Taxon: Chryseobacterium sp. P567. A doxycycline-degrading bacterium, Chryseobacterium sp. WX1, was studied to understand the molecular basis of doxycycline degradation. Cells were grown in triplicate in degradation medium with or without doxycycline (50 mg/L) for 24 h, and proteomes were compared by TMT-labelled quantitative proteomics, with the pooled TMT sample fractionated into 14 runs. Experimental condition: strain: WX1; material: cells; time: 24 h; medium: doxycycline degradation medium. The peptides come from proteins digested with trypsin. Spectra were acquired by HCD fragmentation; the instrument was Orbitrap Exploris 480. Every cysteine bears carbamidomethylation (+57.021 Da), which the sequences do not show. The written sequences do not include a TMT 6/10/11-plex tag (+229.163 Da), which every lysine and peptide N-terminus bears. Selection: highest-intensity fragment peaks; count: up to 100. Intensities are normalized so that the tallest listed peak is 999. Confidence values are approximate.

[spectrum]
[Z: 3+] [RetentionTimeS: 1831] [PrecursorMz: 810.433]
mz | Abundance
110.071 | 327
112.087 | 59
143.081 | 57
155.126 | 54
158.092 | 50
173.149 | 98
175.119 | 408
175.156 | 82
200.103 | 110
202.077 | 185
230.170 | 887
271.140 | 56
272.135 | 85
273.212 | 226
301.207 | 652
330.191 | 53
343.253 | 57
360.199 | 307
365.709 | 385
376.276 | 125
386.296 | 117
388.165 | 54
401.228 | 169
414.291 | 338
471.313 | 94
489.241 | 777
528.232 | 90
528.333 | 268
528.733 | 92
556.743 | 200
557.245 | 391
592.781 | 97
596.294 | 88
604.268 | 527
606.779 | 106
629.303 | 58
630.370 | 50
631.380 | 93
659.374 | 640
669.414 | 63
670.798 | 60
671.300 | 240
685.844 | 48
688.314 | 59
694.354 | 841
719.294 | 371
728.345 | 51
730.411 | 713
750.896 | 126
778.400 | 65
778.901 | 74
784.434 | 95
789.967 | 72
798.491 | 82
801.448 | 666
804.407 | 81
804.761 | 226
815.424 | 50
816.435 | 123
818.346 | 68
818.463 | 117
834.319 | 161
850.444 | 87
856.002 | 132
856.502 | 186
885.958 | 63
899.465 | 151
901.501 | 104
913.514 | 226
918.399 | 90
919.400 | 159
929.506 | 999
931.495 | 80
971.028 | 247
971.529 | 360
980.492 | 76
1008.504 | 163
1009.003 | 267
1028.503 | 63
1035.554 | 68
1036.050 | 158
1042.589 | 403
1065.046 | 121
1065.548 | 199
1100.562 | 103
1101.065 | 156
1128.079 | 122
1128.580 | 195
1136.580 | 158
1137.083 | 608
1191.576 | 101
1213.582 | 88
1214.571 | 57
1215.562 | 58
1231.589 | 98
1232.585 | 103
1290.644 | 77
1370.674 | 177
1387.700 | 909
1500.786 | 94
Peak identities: R-NH3 immonium 112.087; internal AA 143.081; y1-NH3 158.092; y1 175.119; internal AQ 200.103; cleaved tag 230.170; internal AAQ 271.140; y2-NH3 272.135; a1 273.212; b1 301.207; y3 360.199; a2 386.296; b2 414.291; b3 471.313; y4 489.241; b4 528.333; y8++ 596.294; y5 604.268; a5 631.380; b5 659.374; internal PVKD 669.414; y10-NH3++ 685.844; y10++ 694.354; y6 719.294; b6 730.411; y11++ 750.896; internal PVKDD 784.434; b12-NH3++ 789.967; b12++ 798.491; b7 801.448; prec-NH3+++ 804.761; y7 834.319; y13++ 850.444; b13++ 856.002; b13++ 13C 856.502; y14++ 885.958; internal PVKDDD 899.465; b14++ 913.514; b8 929.506; b15++ 971.028; b15++ 13C 971.529; y17++ 1008.504; y17++ 13C 1009.003; b16++ 1035.554; b16++ 13C 1036.050; b9 1042.589; y18++ 1065.046; y18++ 13C 1065.548; b18++ 1128.079; b18++ 13C 1128.580; y8 1191.576; y9 1290.644; y10-NH3 1370.674; y10 1387.700; y11 1500.786
Top hit: AIGGMAAQIPVKDDDEANR, probability 99%
Chemical formula: C97[13C]8H175N27[15N]2O34S; Matched intensity: 72%; Backbone bonds with an ion: 17 of 18; Specificity: one end was not made by the enzyme; Order taken from the database: A17-N18